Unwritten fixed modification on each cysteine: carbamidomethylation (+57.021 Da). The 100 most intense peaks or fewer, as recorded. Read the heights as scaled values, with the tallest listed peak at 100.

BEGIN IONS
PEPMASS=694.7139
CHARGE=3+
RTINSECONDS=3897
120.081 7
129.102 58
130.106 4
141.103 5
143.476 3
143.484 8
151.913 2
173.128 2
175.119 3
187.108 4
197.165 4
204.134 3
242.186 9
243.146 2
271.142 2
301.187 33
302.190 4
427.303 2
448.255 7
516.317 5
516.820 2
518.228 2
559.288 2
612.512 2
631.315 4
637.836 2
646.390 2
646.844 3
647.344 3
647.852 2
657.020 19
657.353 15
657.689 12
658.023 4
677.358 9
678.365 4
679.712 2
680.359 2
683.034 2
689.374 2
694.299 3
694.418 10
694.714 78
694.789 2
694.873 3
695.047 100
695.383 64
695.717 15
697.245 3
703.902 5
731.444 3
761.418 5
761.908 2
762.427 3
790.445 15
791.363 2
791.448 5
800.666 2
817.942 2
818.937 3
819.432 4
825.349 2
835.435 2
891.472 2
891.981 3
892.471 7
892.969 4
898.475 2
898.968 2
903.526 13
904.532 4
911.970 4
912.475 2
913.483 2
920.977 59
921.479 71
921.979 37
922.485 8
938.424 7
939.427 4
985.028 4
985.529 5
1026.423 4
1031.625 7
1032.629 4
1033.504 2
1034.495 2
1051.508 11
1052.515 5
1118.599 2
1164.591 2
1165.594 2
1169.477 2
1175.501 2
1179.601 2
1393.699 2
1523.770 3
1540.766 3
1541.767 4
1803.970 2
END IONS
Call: no peptide assigned
Neutral mass: 2081.120 Da

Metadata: This sample is of Caenorhabditis elegans origin. Sample conditions: treatment: BS3 cross-linking; dose: 0.5 mM BS3; extract: in-gel trypsin digest of cross-linked bands. The protease here was trypsin. Mass spectrometer used: Orbitrap Ascend.